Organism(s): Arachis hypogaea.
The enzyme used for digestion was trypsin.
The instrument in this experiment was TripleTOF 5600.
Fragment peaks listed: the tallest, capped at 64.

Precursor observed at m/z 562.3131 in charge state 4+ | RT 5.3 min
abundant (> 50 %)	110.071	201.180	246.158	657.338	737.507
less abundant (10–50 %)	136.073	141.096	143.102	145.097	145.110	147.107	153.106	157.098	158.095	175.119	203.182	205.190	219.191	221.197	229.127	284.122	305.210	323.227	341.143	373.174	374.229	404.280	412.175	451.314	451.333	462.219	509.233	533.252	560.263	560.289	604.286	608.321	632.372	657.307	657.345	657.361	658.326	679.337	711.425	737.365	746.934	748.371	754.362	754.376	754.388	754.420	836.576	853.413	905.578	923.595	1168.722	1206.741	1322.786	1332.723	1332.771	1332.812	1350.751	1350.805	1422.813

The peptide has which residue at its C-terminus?
Arginine (R).

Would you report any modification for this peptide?
Yes; an iTRAQ 8-plex tag on the N-terminus and an iTRAQ 8-plex tag on K1.

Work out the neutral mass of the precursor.
2245.223 Da, the result of (m/z minus 1.00728) times 4.

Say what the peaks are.
175.119 = y1 +R, 246.158 = y2 +A, 560.289 = y6, 657.338 = y7 +P, 754.388 = y8 +P, 737.507 = b1 +[+304.2054]-K[+304.2054], 836.576 = b2 +V, 1206.741 = b6, 632.372 = b7++ +G, 1350.805 = b8 +S, 711.425 = b9++ +A, 746.934 = b10++ +A, 158.095 = y1-NH3, 229.127 = y2-NH3, 737.365 = y8-NH3, 1332.771 = b8-H2O

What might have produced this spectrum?
- [+304.2054]-K[+304.2054]VSPADGSAAPPGAADAR - near certain, 99%

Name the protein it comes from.
Ribonuclease (Ahy_B03g063846, A0A444ZY78), residues 458 to 475; it is shared, with other genes numbering 1.

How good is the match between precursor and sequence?
theoretical_mz=562.3142; error=-1.9 ppm.

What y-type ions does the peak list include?
y1, y2, y6, y7 and y8.

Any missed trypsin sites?
Number missed: 1, directly after K1.